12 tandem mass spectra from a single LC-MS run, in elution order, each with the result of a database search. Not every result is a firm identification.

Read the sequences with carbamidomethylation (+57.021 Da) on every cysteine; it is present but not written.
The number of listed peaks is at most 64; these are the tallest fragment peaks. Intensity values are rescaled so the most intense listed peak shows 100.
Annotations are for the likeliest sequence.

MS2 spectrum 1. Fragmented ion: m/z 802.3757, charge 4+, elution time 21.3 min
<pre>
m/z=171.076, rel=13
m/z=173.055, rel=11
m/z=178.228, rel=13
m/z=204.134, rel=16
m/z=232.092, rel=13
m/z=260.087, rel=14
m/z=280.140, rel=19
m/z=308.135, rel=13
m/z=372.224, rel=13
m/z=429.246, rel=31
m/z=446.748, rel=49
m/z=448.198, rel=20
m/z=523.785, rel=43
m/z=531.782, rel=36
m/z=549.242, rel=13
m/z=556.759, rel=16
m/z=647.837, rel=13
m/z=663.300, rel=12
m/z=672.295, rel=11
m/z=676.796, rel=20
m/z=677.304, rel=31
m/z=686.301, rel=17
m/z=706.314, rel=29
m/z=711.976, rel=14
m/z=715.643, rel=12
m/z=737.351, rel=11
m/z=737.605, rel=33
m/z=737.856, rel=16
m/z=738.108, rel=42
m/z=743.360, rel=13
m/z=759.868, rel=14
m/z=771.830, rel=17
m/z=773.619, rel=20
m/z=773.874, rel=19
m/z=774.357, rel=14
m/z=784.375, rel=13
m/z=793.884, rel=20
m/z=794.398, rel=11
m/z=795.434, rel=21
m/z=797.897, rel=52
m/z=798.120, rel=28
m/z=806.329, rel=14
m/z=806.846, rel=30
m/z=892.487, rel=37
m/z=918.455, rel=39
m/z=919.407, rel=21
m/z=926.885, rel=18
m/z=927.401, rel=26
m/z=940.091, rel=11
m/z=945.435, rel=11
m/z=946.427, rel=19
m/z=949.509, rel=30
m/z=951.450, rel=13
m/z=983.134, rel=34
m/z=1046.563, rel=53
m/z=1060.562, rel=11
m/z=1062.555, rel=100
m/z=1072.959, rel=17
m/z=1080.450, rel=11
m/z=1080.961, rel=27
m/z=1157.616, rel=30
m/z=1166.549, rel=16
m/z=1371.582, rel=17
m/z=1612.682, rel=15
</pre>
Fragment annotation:
204.134  y2
372.224  y4
429.246  y5
795.434  y9
892.487  y10
446.748  y10++
949.509  y11
1046.563  y12
523.785  y12++
797.897  y18++
918.455  y21++
983.134  y33+++
737.605  y33++++
773.619  y35++++
173.055  b2
260.087  b3
1371.582  b15
686.301  b15++
1612.682  b18
806.846  b18++
927.401  b21++
1080.961  b24++
232.092  a3
798.120  precursor-NH3++++
171.076  int(P[Oxidation]G)
308.135  int(P[Oxidation]GH)
549.242  int(P[Oxidation]GAP[Oxidation]GH)
737.856  y33++++ isotope
738.108  y33++++ 2nd isotope
773.874  y35++++ isotope
Interpretation: DGSPGGKGDRGENGSP[Oxidation]GAP[Oxidation]GAP[Oxidation]GHPGPP[Oxidation]GPVGPAGK - doubtful, 15%; else DGSPGGKGDRGENGSP[Oxidation]GAP[Oxidation]GAPGHP[Oxidation]GPP[Oxidation]GPVGPAGK - doubtful, 10%; else DGSPGGKGDRGENGSP[Oxidation]GAPGAP[Oxidation]GHP[Oxidation]GPP[Oxidation]GPVGPAGK - doubtful, 10%
The fragments leave the site open.

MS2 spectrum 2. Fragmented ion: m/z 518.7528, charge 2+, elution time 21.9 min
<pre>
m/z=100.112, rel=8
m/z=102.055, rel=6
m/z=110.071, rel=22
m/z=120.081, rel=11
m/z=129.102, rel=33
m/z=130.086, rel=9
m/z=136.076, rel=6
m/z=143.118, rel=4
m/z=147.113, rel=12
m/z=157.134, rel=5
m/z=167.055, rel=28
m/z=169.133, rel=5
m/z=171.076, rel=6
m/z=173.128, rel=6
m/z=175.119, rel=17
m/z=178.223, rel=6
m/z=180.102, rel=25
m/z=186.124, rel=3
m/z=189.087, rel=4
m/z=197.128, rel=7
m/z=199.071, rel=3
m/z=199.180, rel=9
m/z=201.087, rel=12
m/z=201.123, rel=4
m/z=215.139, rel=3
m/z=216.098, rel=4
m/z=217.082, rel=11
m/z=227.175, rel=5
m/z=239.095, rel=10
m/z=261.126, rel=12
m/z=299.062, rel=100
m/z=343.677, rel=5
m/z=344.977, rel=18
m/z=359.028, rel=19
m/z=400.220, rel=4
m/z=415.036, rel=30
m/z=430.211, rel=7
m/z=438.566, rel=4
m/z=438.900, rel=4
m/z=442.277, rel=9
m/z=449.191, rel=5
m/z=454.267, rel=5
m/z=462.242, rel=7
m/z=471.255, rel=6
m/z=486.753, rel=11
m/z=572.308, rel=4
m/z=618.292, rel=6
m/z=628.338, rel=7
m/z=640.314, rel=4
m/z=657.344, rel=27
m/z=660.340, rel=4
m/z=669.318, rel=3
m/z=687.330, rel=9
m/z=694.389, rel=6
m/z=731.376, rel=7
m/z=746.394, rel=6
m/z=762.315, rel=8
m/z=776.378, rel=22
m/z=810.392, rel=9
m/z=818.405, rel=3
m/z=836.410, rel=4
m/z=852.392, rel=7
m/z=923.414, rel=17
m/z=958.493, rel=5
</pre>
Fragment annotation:
776.378  y8
923.414  y9
261.126  b2
660.340  b6
731.376  b7
818.405  b8
201.087  y2-H2O
197.128  b2-CH4SO
486.753  precursor-CH4SO++
102.055  Imm-E
Interpretation: IM[Oxidation]GDKVASEA - fairly confident, 85%
Molecular formula: C42H73N11O17S
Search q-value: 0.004

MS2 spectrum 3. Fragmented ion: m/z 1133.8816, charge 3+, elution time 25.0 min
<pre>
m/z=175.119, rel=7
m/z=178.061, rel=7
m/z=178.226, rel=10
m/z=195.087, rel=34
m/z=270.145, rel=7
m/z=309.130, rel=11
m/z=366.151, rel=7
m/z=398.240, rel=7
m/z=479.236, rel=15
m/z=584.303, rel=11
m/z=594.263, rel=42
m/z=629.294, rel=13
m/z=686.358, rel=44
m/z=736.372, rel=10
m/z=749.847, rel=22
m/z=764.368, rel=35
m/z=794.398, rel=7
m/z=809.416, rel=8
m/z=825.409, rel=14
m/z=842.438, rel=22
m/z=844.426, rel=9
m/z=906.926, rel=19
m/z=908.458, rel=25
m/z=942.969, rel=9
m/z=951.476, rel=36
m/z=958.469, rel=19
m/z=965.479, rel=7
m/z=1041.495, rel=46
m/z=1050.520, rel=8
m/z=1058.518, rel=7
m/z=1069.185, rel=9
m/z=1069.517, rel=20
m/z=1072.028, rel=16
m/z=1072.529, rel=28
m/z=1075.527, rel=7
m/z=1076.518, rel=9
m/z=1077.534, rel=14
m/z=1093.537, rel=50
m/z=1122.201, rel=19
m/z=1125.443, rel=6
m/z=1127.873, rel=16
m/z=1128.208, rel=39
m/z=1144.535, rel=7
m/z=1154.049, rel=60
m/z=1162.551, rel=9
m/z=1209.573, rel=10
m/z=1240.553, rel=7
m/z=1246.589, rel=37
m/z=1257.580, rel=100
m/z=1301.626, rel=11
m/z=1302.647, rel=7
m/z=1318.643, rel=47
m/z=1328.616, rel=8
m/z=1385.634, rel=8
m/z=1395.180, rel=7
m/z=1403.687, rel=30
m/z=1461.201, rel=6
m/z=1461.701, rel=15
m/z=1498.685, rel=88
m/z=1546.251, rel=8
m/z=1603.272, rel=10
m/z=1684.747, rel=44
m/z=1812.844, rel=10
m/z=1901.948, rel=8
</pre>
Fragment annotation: no assignments
Interpretation: none found

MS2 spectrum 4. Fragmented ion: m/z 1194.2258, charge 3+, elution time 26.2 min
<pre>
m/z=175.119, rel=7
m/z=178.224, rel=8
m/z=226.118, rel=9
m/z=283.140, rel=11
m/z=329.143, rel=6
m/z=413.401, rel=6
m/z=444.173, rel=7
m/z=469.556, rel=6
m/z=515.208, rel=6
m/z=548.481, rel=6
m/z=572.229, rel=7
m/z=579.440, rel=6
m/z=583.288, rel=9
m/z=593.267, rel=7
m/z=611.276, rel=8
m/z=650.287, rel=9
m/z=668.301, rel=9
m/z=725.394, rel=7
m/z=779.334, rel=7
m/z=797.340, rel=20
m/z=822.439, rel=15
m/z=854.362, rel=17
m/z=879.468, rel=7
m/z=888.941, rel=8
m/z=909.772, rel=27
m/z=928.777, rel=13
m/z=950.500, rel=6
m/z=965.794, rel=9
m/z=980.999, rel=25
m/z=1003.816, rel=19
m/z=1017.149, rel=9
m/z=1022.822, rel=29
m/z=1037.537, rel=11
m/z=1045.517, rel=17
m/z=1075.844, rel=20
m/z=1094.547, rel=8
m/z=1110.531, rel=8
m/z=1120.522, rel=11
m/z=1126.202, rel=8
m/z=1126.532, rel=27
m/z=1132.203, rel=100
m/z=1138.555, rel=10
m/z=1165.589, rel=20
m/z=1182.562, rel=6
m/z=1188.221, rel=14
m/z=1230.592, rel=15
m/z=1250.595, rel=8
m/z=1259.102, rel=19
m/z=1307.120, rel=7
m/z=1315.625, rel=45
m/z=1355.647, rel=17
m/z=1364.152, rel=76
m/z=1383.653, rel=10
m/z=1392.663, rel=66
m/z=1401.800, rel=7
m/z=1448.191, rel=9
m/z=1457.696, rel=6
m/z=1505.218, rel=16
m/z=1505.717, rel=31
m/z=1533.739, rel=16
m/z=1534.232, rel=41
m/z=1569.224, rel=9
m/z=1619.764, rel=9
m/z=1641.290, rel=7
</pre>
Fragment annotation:
175.119  y1
725.394  y7
822.439  y8
879.468  y9
950.500  y10
1037.537  y11
1094.547  y12
1165.589  y13
1619.764  y18
980.999  y21++
1045.517  y22++
1138.555  y24++
1230.592  y26++
1259.102  y27++
1315.625  y28++
1364.152  y29++
1392.663  y30++
1505.218  y32++
1533.739  y33++
1641.290  y36++
1132.203  y37+++
444.173  b5
515.208  b6
572.229  b7
797.340  b9
854.362  b10
1250.595  y27-NH3++
1307.120  y28-NH3++
1355.647  y29-NH3++
1383.653  y30-H2O++
1448.191  y31-NH3++
779.334  b9-H2O
1188.221  precursor-H2O+++
226.118  int(PQ)
283.140  int(GPQ)
329.143  int(P[Oxidation]GSA)
1505.717  y32++ isotope
1534.232  y33++ isotope
Interpretation: GEP[Oxidation]GSAGPQGPP[Oxidation]GPSGEEGKRGPNGEAGSAGPP[Oxidation]GPP[Oxidation]GLR - leaning, 65%

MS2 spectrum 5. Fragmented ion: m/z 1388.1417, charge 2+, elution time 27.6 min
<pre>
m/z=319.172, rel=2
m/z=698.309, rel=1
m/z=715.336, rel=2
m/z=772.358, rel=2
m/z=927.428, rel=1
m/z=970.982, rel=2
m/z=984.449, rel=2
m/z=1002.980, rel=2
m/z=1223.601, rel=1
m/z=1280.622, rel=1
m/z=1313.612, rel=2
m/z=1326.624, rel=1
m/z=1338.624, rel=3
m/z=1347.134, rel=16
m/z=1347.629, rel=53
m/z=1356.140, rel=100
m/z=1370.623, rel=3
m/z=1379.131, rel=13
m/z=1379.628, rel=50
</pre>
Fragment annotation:
319.172  y3
715.336  y7
772.358  y8
1223.601  y13
1280.622  y14
1002.980  y21++
927.428  b10
984.449  b11
698.309  y7-NH3
970.982  y21-CH4SO++
1356.140  precursor-CH4SO++
1379.131  precursor-H2O++
1379.628  precursor-NH3++
Interpretation: QGPSGASGERGPP[Oxidation]GPM[Oxidation]GPP[Oxidation]GLAGPP[Oxidation]GESGR - doubtful, 15%; else QGPSGASGERGP[Oxidation]P[Oxidation]GPMGPP[Oxidation]GLAGPP[Oxidation]GESGR - doubtful, 5%; else QGPSGASGERGPP[Oxidation]GP[Oxidation]MGPP[Oxidation]GLAGPP[Oxidation]GESGR - doubtful, 5%
The fragments leave the site open.

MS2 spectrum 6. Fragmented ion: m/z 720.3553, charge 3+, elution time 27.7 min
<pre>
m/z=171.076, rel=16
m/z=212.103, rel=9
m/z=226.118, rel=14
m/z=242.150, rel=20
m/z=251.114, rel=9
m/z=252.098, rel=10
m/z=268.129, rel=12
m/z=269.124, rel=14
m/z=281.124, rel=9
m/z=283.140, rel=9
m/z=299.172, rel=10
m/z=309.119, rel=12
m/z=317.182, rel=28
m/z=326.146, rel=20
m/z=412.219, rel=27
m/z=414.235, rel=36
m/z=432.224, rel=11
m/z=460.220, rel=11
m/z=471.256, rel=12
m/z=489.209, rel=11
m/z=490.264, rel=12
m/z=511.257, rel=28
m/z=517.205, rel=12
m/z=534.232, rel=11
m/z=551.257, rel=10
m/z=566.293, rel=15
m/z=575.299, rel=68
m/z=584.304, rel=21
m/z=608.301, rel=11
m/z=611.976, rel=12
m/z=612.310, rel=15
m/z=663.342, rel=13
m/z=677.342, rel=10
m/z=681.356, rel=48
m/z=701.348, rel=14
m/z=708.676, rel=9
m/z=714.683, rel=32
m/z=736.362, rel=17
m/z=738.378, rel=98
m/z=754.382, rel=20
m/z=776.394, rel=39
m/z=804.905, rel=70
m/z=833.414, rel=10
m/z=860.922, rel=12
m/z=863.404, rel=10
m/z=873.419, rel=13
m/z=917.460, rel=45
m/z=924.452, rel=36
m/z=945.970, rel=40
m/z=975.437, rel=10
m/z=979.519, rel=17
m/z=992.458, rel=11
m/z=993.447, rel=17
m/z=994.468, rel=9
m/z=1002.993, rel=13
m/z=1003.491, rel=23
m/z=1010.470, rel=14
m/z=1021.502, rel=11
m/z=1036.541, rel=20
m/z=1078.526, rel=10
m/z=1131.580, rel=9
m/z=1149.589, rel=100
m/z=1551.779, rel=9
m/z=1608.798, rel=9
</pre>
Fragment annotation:
317.182  y3
414.235  y4
471.256  y5
584.304  y6
681.356  y7
738.378  y8
979.519  y10
490.264  y10++
1036.541  y11
1149.589  y12
575.299  y12++
677.342  y14++
1551.779  y16
776.394  y16++
1608.798  y17
804.905  y17++
917.460  y19++
945.970  y20++
1002.993  y21++
701.348  y22+++
269.124  b3
326.146  b4
551.257  b6
863.404  b10
1010.470  b11
873.419  b19++
299.172  y3-H2O
251.114  b3-H2O
252.098  b3-NH3
309.119  b4-NH3
534.232  b6-NH3
992.458  b11-H2O
993.447  b11-NH3
714.683  precursor-NH3+++
171.076  int(P[Oxidation]G)
212.103  int(PN)
226.118  int(PQ)
242.150  int(P[Oxidation]K)
268.129  int(GPP[Oxidation])
283.140  int(GPQ)
412.219  int(P[Oxidation]GP[Oxidation]K)
566.293  int(P[Oxidation]GP[Oxidation]KGP)
1003.491  y21++ isotope
Interpretation: GPNGPQGPTGFP[Oxidation]GP[Oxidation]KGPP[Oxidation]GPP[Oxidation]GK - leaning, 75%

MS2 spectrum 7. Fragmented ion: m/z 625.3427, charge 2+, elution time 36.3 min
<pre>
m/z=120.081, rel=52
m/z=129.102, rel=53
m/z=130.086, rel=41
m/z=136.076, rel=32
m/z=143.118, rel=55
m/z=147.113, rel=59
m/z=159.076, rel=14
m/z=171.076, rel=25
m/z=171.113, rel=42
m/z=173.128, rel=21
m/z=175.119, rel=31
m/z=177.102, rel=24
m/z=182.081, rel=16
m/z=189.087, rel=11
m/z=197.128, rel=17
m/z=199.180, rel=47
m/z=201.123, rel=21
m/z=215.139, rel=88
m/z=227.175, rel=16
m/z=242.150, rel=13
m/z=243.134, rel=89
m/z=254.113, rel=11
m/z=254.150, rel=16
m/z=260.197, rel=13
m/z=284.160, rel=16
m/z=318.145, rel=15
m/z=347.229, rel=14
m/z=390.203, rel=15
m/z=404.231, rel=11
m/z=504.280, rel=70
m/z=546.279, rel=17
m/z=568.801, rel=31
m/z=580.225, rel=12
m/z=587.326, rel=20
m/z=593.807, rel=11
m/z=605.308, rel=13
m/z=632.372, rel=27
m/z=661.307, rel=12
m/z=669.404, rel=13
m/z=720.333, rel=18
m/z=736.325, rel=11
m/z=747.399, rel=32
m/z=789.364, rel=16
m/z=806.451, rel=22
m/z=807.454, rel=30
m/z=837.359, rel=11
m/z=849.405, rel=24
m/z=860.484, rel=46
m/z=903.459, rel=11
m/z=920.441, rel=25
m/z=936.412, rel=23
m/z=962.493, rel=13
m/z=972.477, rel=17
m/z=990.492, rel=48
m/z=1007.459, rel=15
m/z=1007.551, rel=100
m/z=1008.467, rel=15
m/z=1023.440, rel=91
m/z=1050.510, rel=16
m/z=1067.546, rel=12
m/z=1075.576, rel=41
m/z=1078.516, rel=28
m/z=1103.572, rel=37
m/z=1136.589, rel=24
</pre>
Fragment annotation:
147.113  y1
260.197  y2
347.229  y3
632.372  y5
747.399  y6
860.484  y7
1007.551  y8
504.280  y8++
1136.589  y9
568.801  y9++
243.134  b2
390.203  b3
903.459  b7
990.492  b8
1103.572  b9
129.102  y1-H2O
130.086  y1-NH3
972.477  b8-H2O
215.139  a2
962.493  a8
1075.576  a9
173.128  int(SI-CO)
201.123  int(SI)
120.081  Imm-F
Interpretation: LEFLDRESIK - confident, 99%
Molecular formula: C56H92N14O18
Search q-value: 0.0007

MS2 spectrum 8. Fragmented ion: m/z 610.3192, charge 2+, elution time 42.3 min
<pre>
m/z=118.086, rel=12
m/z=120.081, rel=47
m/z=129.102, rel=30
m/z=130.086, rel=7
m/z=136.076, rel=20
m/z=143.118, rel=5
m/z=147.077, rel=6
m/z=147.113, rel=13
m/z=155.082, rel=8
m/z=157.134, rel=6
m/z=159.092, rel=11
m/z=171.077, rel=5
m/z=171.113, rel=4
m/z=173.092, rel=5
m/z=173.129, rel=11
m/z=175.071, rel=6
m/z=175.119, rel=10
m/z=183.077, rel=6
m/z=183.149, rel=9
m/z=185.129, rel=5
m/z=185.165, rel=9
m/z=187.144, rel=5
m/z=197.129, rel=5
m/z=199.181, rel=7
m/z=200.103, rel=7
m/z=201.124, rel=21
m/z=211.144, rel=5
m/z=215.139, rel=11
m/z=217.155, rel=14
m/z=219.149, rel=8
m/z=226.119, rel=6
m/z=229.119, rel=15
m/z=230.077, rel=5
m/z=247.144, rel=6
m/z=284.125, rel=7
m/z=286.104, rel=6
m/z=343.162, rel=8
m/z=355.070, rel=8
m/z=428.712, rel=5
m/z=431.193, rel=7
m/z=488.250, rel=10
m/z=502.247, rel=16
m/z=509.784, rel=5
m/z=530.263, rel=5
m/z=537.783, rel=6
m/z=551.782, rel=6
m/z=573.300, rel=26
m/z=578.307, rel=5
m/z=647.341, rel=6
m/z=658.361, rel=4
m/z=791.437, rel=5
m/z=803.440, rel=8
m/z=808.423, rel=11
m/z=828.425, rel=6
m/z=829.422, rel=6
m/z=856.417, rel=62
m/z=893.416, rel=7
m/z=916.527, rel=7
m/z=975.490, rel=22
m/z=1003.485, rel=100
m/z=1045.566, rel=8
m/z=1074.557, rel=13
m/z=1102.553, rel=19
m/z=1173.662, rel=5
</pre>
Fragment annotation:
118.086  y1
217.155  y2
647.341  y6
803.440  y7
916.527  y8
1045.566  y9
175.071  b2
573.300  b5
856.417  b8
428.712  b8++
1003.485  b9
502.247  b9++
1102.553  b10
551.782  b10++
286.104  b3-H2O
147.077  a2
828.425  a8
975.490  a9
1074.557  a10
155.082  int(PG)
219.149  int(FV-CO)
247.144  int(FV)
284.125  int(PGE)
431.193  int(PGEF)
530.263  int(PGEFV)
120.081  Imm-F
Interpretation: SSELRPGEFVV - confident, 99%
Molecular formula: C54H86N14O18
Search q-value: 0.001

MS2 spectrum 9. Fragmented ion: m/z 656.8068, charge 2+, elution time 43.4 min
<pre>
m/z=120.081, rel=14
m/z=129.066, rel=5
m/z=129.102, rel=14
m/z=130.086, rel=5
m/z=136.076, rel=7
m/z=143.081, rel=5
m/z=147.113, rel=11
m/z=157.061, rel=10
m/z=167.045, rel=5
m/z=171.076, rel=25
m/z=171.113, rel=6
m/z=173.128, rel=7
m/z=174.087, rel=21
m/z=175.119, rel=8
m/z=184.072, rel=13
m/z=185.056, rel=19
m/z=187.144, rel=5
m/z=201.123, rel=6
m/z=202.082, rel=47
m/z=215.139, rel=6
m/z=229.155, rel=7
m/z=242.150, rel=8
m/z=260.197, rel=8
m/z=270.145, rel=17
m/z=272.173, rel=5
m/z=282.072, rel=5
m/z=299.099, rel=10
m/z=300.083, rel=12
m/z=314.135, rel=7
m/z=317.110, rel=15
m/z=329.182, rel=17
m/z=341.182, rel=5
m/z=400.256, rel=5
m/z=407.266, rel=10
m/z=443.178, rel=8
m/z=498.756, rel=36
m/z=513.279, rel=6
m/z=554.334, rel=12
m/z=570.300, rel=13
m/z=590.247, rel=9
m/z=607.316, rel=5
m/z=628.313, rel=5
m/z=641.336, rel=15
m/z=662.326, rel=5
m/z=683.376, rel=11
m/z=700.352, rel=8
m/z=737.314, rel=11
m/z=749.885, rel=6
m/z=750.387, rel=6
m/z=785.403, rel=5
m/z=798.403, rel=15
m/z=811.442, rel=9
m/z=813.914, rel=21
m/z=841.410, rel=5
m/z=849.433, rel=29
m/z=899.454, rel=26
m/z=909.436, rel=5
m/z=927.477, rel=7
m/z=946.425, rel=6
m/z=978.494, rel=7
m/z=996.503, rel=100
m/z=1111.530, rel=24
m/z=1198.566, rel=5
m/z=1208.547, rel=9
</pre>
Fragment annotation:
147.113  y1
260.197  y2
407.266  y3
554.334  y4
683.376  y5
798.403  y6
899.454  y7
996.503  y8
498.756  y8++
1111.530  y9
1198.566  y10
202.082  b2
317.110  b3
129.102  y1-H2O
130.086  y1-NH3
978.494  y8-H2O
184.072  b2-H2O
185.056  b2-NH3
299.099  b3-H2O
300.083  b3-NH3
174.087  a2
314.135  int(DPT)
443.178  int(PTDE)
590.247  int(PTDEF)
737.314  int(PTDEFF)
120.081  Imm-F
Interpretation: NSDPTDEFFLK - confident, 99%
Molecular formula: C59H85N13O21
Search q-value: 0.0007

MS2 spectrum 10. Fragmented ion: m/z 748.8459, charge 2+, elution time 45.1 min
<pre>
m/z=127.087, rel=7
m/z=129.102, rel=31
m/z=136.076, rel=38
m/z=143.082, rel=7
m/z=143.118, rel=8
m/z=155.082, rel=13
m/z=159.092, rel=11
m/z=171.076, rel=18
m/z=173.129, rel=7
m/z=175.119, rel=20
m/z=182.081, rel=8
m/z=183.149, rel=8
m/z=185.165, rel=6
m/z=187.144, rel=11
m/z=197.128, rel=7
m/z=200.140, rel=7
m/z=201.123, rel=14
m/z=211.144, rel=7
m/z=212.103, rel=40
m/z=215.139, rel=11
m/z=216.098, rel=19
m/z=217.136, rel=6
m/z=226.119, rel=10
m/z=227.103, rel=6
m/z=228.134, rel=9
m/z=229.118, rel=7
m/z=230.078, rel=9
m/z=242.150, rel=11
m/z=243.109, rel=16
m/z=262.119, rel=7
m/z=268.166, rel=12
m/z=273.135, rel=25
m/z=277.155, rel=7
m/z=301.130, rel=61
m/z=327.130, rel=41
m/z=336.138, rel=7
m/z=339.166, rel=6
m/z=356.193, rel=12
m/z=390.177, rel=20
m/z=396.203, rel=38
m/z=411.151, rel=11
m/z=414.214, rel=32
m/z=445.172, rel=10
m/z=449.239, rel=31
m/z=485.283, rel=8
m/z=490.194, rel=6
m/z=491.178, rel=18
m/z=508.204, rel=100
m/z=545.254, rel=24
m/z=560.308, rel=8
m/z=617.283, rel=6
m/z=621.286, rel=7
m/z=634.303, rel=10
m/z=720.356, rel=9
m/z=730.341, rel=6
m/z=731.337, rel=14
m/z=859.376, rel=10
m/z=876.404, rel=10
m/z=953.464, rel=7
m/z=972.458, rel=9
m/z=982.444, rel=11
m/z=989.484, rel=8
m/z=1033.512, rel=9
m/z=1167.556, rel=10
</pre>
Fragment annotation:
182.081  y1
411.151  y3
508.204  y4
621.286  y5
262.119  b2
390.177  b3
634.303  b5
876.404  b7
989.484  b8
490.194  y4-H2O
491.178  y4-NH3
731.337  y6-H2O
730.341  b6-H2O
859.376  b7-NH3
972.458  b8-NH3
327.130  int(PND)
356.193  int(LNQ)
136.076  Imm-Y
Interpretation: FNQMLNQIPNDY - confident, 99%
Molecular formula: C66H97N17O21S
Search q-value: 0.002

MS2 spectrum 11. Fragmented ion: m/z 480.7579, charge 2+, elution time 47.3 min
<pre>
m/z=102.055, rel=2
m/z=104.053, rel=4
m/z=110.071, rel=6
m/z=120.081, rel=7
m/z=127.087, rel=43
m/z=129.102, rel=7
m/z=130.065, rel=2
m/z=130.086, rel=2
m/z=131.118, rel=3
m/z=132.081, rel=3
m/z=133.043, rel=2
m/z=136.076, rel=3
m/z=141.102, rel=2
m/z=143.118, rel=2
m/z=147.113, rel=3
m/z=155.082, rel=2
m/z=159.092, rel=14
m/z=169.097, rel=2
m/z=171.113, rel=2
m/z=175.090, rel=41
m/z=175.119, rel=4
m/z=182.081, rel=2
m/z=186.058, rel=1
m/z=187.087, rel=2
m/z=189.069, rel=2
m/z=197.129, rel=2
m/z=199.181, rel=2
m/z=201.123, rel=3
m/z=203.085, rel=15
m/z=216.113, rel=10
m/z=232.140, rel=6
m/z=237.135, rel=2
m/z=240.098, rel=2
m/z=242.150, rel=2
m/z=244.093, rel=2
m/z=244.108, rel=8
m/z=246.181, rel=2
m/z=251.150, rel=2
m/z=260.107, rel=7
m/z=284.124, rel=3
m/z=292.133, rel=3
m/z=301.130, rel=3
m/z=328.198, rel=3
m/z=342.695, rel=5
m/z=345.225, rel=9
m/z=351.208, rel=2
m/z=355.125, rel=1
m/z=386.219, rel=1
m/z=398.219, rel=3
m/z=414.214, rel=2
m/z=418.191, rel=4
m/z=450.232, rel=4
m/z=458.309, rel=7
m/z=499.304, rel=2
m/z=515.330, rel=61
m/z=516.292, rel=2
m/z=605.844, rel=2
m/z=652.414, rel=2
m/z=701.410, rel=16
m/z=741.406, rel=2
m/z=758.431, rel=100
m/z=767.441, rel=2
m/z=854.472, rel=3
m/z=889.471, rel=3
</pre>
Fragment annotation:
175.119  y1
232.140  y2
345.225  y3
458.309  y4
515.330  y5
701.410  y6
351.208  y6++
758.431  y7
889.471  y8
203.085  b2
260.107  b3
328.198  y3-NH3
342.695  y6-NH3++
741.406  y7-NH3
175.090  a2
143.118  int(GL-CO)
171.113  int(GL)
189.069  int(MG)
216.113  int(GW-CO)
244.108  int(GW)
301.130  int(GWG)
414.214  int(GWGL)
104.053  Imm-M
159.092  Imm-W
Interpretation: AMGWGLLGR - confident, 99%
Molecular formula: C43H69N13O10S
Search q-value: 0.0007

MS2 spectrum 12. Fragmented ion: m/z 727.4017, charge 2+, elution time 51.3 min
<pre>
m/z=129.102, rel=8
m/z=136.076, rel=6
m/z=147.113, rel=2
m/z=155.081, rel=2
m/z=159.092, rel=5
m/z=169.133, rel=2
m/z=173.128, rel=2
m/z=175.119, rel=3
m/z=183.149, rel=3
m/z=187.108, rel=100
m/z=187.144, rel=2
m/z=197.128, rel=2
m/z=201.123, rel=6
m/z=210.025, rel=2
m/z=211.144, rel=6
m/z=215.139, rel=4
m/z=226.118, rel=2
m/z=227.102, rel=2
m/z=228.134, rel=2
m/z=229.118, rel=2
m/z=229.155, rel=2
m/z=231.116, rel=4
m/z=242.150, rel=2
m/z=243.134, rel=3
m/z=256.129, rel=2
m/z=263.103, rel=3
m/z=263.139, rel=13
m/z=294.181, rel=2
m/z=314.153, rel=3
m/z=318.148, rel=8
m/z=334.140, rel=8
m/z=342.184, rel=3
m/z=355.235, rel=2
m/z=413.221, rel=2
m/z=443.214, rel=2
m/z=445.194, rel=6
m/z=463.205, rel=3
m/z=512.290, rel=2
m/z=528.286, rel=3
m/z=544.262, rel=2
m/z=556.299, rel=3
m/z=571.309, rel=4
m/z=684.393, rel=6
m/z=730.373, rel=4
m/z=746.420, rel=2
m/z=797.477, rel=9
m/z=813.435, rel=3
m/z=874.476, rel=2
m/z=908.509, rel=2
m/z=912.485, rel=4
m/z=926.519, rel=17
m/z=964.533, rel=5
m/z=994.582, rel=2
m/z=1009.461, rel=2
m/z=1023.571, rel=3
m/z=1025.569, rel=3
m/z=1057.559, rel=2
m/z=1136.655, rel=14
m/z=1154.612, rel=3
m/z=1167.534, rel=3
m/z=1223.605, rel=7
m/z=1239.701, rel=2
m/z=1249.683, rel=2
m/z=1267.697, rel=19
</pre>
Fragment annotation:
187.108  y2
318.148  y3
528.286  y5
571.309  b5
684.393  b6
797.477  b7
926.519  b8
1023.571  b9
512.290  b9++
1136.655  b10
1267.697  b11
413.221  y4-H2O
908.509  b8-H2O
1249.683  b11-H2O
1239.701  a11
183.149  int(PL-CO)
211.144  int(PL)
215.139  int(EL-CO)
227.102  int(EP)
243.134  int(EL)
342.184  int(PLM)
443.214  int(EAEL)
Interpretation: LKEAELLEPLMPA - confident, 99%
Molecular formula: C66H112N14O20S
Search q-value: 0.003

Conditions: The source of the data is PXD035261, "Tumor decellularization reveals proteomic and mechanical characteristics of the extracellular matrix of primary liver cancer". The sample analysed here came from Homo sapiens. The study characterizes the extracellular matrix of primary liver cancers (hepatocellular carcinoma and cholangiocarcinoma) by decellularizing tumor and adjacent liver tissue and profiling the matrix proteome, alongside mechanical testing. Tumor and adjacent non-tumor matrix scaffolds from patients were analyzed by label-free proteomics, some with repeat injections. The proteins were cleaved with trypsin. The mass spectrometer used was Orbitrap Fusion Lumos, with HCD as the fragmentation method.